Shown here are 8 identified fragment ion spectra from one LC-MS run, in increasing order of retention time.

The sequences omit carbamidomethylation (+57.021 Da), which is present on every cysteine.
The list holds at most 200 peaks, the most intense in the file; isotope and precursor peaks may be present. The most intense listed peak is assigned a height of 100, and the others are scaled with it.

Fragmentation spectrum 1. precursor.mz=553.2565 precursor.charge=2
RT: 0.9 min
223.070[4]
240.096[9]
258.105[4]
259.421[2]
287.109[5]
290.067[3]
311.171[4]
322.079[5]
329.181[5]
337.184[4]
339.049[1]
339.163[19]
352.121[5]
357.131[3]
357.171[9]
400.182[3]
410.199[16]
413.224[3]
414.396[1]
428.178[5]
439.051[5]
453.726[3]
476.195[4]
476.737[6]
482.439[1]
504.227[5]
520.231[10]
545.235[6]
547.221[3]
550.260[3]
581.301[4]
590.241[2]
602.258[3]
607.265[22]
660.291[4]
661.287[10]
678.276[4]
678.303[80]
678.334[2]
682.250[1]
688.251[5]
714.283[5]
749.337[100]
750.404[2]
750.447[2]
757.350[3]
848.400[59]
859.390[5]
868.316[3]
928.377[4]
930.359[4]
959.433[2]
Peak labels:
520.231 y4
607.265 y5
678.303 y6
749.337 y7
848.400 y8
258.105 b2
357.171 b3
590.241 y5-NH3
660.291 y6-H2O
959.433 y9-NH3
240.096 b2-H2O
339.163 b3-H2O
410.199 b4-H2O
329.181 a3
Proposed peptide: EQVAASESER
Confidence: confident, 99%
Modified residues: none; Order taken from the database: E1-Q2, E7-R10

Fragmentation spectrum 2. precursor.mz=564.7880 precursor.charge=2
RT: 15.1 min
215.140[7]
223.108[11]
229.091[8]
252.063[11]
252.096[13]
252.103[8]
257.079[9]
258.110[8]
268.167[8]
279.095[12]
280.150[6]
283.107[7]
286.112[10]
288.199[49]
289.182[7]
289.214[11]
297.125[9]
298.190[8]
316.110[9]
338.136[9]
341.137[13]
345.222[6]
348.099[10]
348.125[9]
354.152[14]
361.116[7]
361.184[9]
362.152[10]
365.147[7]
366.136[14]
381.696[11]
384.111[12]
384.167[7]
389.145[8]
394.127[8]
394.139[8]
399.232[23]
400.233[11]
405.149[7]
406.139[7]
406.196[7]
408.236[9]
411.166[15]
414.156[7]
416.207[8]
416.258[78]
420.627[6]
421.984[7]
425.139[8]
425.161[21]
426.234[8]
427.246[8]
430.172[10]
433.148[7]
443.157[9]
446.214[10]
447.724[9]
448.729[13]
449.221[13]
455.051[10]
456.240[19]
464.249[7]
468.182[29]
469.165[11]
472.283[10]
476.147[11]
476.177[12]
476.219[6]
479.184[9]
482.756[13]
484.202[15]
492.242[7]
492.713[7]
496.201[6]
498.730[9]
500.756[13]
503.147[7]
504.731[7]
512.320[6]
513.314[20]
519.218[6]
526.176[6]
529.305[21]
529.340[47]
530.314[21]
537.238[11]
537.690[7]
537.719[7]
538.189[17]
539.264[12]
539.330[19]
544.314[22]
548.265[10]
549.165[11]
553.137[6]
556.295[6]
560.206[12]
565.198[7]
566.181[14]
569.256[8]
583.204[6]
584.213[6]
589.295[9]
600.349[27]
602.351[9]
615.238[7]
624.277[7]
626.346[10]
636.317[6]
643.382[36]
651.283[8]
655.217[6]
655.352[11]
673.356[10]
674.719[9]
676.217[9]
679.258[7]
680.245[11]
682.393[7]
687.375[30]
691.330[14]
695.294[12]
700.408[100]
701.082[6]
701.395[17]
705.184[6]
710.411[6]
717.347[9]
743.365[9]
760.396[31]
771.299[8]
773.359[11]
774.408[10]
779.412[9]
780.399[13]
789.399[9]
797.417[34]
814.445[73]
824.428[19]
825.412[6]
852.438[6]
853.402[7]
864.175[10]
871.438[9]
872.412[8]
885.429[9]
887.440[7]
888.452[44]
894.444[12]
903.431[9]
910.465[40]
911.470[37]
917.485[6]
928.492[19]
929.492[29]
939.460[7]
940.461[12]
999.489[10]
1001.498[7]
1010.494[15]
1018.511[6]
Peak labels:
288.199 y2
416.258 y3
529.340 y4
643.382 y5
700.408 y6
814.445 y7
928.492 y8
399.232 y3-NH3
512.320 y4-NH3
797.417 y7-NH3
456.240 y8-NH3++
468.182 b5-H2O
469.165 b5-NH3
583.204 b6-NH3
286.112 int NNG
400.233 y3-NH3 iso1
Proposed peptide: EANNGNLQLR
Confidence: confident, 99%
Modified residues: none; Order taken from the database: E1-A2, L9-R10

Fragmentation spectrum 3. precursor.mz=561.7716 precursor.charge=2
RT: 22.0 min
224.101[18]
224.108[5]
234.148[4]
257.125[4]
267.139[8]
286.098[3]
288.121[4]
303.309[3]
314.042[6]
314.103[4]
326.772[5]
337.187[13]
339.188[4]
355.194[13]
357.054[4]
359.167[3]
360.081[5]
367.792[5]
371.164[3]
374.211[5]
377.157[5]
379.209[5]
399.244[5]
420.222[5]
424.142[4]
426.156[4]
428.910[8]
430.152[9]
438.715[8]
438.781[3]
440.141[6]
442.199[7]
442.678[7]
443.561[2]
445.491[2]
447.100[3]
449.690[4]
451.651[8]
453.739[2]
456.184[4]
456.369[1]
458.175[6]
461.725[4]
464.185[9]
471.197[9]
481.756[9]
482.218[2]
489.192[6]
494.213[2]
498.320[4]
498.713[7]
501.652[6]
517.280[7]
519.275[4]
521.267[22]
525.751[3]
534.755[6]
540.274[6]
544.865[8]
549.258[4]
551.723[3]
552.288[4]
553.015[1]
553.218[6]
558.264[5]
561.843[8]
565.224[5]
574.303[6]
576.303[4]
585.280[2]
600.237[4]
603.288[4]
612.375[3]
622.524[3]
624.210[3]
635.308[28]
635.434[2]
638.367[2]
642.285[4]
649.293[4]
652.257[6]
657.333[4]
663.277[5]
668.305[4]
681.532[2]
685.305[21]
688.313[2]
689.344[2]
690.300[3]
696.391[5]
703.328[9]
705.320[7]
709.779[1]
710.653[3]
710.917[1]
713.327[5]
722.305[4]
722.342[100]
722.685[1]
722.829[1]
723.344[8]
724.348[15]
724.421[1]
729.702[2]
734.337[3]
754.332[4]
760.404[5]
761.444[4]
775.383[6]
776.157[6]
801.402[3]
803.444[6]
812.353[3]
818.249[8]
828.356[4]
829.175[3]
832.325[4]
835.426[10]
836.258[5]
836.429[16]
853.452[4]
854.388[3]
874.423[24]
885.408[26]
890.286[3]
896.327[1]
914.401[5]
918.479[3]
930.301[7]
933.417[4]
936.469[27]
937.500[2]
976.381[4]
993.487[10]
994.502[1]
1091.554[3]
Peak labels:
234.148 y2
420.222 y3
521.267 y4
635.308 y5
722.342 y6
835.426 y7
936.469 y8
993.487 y9
288.121 b3
703.328 b7
705.320 y6-NH3
918.479 y8-H2O
685.305 b7-H2O
723.344 y6 iso1
Proposed peptide: EGTLSNTWSK
Confidence: confident, 99%
Modified residues: none; Order taken from the database: S9-K10

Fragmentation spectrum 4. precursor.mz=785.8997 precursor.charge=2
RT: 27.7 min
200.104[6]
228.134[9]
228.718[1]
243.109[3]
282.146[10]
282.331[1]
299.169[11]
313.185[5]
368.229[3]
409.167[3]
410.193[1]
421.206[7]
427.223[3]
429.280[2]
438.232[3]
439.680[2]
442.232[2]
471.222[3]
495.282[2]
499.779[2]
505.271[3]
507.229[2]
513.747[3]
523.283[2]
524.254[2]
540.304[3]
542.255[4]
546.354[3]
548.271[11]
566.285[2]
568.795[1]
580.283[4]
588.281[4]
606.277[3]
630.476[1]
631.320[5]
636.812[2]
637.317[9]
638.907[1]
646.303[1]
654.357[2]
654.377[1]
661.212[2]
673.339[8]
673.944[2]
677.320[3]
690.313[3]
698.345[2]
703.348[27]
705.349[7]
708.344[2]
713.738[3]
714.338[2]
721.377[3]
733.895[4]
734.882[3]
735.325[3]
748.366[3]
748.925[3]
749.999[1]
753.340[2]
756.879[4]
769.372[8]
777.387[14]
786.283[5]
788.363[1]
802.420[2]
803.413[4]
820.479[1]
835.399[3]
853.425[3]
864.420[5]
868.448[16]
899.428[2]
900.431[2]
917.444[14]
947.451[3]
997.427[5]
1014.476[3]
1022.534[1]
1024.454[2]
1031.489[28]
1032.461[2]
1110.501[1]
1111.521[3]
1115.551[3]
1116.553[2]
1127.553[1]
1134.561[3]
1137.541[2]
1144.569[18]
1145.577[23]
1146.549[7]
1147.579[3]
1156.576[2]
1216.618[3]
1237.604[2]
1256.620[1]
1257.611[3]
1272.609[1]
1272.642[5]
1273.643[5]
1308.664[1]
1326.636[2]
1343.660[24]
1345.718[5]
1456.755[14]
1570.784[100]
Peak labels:
438.232 y3
566.285 y4
703.348 y5
802.420 y6
917.444 y7
1031.489 y8
1144.569 y9
1272.642 y10
636.812 y10++
1343.660 y11
1456.755 y12
228.134 b2
299.169 b3
427.223 b4
540.304 b5
654.357 b6
769.372 b7
868.448 b8
631.320 b11++
421.206 y3-NH3
899.428 y7-H2O
900.431 y7-NH3
1014.476 y8-NH3
1127.553 y9-NH3
1326.636 y11-NH3
282.146 b3-NH3
410.193 b4-NH3
523.283 b5-NH3
637.317 b6-NH3
1115.551 b10-H2O
777.387 p-NH3++
1570.784 p
200.104 int AQ
313.185 int LAQ
1116.553 b10-H2O iso1
1145.577 y9 iso1
1273.643 y10 iso1
Proposed peptide: NLAQLNDVHQQYK
Confidence: confident, 99%
Modified residues: none; Order taken from the database: Y12-K13

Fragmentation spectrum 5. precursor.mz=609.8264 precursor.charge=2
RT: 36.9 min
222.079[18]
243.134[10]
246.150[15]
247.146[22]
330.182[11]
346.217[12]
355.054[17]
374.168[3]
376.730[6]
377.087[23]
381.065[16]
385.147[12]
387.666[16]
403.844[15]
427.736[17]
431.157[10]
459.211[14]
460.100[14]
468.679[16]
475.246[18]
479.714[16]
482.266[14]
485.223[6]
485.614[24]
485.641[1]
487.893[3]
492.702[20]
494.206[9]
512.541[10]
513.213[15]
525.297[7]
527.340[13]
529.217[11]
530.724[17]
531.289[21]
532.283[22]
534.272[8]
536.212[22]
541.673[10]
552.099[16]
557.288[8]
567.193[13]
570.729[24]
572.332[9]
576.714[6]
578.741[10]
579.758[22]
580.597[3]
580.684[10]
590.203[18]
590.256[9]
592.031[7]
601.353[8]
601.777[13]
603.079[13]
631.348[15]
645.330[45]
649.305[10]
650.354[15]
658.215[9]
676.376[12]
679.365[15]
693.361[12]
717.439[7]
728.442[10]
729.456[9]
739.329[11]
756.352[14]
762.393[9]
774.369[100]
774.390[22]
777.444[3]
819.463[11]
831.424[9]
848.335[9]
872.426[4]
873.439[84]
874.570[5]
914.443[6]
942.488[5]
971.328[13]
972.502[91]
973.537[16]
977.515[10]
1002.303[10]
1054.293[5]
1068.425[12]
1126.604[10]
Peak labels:
531.289 y5
645.330 y6
774.369 y7
873.439 y8
972.502 y9
247.146 b2
346.217 b3
756.352 y7-H2O
Proposed peptide: FVVVENGEVAR
Confidence: confident, 99%
Modified residues: none; Order taken from the database: F1-V2, G7-R11

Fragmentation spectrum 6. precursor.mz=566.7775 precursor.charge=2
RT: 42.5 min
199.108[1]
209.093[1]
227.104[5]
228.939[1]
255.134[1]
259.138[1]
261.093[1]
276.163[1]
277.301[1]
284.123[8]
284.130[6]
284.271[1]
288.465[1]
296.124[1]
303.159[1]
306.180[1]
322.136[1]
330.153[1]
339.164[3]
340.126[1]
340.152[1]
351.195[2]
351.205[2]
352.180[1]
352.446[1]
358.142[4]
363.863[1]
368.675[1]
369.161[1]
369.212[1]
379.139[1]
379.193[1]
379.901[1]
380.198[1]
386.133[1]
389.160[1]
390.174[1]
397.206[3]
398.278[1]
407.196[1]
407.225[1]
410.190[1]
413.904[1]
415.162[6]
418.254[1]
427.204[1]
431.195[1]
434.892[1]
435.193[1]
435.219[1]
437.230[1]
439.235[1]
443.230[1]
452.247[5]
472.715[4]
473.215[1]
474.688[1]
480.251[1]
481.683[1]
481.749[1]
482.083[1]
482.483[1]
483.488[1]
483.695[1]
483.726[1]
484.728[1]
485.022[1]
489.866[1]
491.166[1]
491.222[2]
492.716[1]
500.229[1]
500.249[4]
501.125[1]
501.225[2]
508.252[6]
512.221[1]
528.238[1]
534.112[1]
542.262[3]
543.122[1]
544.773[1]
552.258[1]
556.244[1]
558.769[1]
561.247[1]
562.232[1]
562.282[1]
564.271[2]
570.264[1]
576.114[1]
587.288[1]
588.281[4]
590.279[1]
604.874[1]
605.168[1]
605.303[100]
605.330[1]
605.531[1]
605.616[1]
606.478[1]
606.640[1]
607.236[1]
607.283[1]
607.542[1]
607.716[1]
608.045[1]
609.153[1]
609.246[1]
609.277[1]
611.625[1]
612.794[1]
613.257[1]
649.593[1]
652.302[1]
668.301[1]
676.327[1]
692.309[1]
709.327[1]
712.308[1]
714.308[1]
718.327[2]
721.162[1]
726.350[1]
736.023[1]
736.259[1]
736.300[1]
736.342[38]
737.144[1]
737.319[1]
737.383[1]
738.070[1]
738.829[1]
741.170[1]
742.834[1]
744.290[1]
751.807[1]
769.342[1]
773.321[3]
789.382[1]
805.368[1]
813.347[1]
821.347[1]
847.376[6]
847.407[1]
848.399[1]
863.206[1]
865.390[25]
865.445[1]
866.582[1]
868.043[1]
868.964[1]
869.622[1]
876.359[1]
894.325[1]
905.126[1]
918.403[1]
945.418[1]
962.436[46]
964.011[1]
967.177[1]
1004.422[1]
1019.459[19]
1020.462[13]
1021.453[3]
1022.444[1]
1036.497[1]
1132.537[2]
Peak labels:
276.163 y2
508.252 y4
605.303 y5
303.159 y5++
736.342 y6
368.675 y6++
865.390 y7
962.436 y8
1019.459 y9
397.206 b4
726.350 b7
259.138 y2-NH3
390.174 y3-NH3
491.222 y4-NH3
587.288 y5-H2O
588.281 y5-NH3
718.327 y6-H2O
847.376 y7-H2O
945.418 y8-NH3
472.715 y8-H2O++
501.225 y9-H2O++
379.193 b4-H2O
607.283 b6-H2O
369.212 a4
1132.537 p
199.108 int PT
284.123 int GPE
358.142 int PEM
415.162 int GPEM
431.195 int PTMT
556.244 int PEMPT
380.198 b4-H2O iso1
473.215 y8-H2O++ iso1
1020.462 y9 iso1
Proposed peptide: IGPEMPTMTR
Confidence: confident, 99%
Modified residues: none; Order taken from the database: T9-R10

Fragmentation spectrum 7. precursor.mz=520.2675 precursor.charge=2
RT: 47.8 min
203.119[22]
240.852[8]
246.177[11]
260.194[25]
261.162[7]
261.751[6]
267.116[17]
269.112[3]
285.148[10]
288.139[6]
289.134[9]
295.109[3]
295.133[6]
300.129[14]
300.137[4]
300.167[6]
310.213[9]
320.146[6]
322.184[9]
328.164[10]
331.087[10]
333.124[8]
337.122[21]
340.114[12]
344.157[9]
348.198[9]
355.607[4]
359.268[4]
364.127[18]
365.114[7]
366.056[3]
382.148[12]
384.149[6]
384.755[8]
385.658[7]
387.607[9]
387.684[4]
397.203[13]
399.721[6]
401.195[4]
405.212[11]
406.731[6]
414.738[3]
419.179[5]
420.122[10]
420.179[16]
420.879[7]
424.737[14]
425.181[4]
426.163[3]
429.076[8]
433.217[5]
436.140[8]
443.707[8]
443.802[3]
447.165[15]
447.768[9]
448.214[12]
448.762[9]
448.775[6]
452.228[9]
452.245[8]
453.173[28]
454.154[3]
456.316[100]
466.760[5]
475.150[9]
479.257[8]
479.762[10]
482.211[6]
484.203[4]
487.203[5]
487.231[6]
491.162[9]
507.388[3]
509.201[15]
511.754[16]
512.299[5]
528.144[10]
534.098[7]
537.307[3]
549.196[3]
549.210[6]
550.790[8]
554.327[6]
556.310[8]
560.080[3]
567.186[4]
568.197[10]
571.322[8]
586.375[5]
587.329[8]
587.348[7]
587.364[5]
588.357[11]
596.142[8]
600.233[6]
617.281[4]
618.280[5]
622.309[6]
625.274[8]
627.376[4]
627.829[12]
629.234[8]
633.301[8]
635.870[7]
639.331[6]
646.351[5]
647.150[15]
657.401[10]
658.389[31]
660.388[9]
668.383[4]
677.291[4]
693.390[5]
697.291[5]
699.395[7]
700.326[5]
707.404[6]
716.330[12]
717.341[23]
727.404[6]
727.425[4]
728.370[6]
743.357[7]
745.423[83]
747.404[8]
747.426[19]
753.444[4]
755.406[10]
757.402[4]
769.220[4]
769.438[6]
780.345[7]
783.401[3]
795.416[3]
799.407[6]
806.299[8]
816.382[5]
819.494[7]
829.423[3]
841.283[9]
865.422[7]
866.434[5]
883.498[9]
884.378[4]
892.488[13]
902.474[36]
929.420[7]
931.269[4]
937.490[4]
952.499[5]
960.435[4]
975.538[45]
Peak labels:
260.194 y2
359.268 y3
456.316 y4
587.348 y5
658.389 y6
745.423 y7
892.488 y8
295.109 b2
382.148 b3
453.173 b4
780.345 b7
727.404 y7-H2O
364.127 b3-H2O
829.423 b8-CH4SO
267.116 a2
425.181 a4
511.754 p-NH3++
300.137 int AMP
328.164 int MPV
Proposed peptide: M[Oxidation]FSAMPVIK
Confidence: confident, 99%
Modified residues: oxidation on M1; Order taken from the database: I8-K9

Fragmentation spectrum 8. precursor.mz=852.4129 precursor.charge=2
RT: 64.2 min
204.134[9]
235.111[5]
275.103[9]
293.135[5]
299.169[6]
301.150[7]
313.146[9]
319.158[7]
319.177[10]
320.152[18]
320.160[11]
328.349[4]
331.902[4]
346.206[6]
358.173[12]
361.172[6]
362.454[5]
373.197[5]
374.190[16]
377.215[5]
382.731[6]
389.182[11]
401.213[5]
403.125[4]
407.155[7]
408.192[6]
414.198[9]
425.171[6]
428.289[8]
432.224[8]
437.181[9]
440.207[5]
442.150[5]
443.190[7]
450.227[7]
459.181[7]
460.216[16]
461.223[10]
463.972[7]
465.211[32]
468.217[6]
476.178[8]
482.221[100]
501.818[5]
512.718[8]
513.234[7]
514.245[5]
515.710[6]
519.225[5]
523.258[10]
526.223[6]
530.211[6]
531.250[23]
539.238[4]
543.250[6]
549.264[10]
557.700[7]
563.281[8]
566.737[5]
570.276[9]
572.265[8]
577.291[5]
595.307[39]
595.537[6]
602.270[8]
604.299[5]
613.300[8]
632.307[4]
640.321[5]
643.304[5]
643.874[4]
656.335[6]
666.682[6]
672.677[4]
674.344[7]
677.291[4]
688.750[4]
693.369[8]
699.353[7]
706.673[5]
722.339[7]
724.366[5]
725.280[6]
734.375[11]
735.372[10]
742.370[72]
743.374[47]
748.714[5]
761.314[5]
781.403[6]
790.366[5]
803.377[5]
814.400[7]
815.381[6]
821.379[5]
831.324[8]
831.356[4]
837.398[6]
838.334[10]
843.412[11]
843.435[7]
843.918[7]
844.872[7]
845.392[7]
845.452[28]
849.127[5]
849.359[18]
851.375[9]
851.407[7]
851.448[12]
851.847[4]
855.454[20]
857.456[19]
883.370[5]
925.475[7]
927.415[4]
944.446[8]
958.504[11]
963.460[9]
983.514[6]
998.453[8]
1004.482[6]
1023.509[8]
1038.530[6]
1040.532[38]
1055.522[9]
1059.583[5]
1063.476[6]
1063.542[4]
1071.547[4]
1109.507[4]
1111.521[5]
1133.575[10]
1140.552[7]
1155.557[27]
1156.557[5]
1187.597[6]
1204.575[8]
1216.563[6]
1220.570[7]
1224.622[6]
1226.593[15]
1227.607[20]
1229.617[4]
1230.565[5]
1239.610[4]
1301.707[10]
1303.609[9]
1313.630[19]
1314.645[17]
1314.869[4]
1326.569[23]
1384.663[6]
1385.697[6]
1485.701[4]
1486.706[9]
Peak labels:
204.134 y2
319.158 y3
482.221 y4
595.307 y5
742.370 y6
855.454 y7
983.514 y8
1040.532 y9
1155.557 y10
1226.593 y11
1313.630 y12
1384.663 y13
1485.701 y14
320.160 b3
549.264 b6
849.359 b9
1109.507 b11
301.150 y3-H2O
577.291 y5-H2O
724.366 y6-H2O
1023.509 y9-NH3
460.216 b5-H2O
531.250 b6-H2O
831.356 b9-H2O
944.446 b10-H2O
1204.575 b12-H2O
843.412 p-H2O++
299.169 int GQI
414.198 int DGQI
461.223 b5-H2O iso1
743.374 y6 iso1
843.918 p-H2O++ iso1
1156.557 y10 iso1
1227.607 y11 iso1
Proposed peptide: FATASADGQIFIYDGK
Confidence: confident, 99%
Modified residues: none; Order taken from the database: F1-A2, G15-K16

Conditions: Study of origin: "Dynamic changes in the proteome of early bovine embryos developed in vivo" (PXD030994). Biological source: Bos taurus. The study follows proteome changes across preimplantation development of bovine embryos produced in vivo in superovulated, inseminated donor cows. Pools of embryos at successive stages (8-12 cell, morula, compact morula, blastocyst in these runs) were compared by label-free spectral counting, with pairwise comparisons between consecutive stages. Embryo pools lysed, reduced, alkylated and Trypsin/LysC digested with PreOmics iST kit; one embryo-equivalent (~300 ng) on Aurora C18 nanoLC column, 120 min gradient, timsTOF Pro DDA-PASEF; spectral counting quantification. The enzyme used for digestion was trypsin. Analysis was carried out on timsTOF Pro.